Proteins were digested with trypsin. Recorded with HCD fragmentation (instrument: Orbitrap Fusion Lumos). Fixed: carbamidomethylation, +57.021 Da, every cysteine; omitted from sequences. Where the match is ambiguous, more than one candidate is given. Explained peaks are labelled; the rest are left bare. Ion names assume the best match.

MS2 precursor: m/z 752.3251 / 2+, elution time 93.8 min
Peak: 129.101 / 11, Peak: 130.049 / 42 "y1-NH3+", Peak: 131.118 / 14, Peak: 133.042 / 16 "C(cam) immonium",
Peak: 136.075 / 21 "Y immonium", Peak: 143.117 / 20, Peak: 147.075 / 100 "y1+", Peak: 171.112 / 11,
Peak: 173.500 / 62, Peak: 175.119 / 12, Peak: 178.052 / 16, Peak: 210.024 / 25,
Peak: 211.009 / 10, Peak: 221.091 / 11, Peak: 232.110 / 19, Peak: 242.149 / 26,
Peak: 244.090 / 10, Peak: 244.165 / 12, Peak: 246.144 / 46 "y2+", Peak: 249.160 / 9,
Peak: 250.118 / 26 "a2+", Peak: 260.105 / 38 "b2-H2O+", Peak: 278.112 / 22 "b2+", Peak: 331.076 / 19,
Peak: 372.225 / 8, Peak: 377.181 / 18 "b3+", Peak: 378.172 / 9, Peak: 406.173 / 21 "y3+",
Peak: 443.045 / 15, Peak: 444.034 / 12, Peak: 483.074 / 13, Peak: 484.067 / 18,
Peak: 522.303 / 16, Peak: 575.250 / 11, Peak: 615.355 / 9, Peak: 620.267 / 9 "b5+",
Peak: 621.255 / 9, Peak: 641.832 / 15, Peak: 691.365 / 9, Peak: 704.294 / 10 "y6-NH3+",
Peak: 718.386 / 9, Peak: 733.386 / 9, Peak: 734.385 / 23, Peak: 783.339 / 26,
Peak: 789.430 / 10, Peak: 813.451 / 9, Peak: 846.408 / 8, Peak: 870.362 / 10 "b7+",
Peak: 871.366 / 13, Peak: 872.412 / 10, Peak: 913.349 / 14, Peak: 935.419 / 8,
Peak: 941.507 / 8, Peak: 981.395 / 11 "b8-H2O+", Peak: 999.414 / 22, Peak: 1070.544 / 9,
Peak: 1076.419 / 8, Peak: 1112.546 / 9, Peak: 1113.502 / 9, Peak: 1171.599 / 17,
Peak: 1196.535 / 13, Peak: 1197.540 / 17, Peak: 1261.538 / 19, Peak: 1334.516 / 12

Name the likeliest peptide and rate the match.
NYVDQYSEVCVQ
Assignment confidence: firm
Other possibilities: nothing close

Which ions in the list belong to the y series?
y1, y2 and y3.

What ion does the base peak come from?
m/z 147.075 represents y1+, namely the last residue (Q), charge 1+.

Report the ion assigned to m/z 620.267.
Assignment for m/z 620.267: b5+, i.e. the first 5 residues (NYVDQ), charge 1+.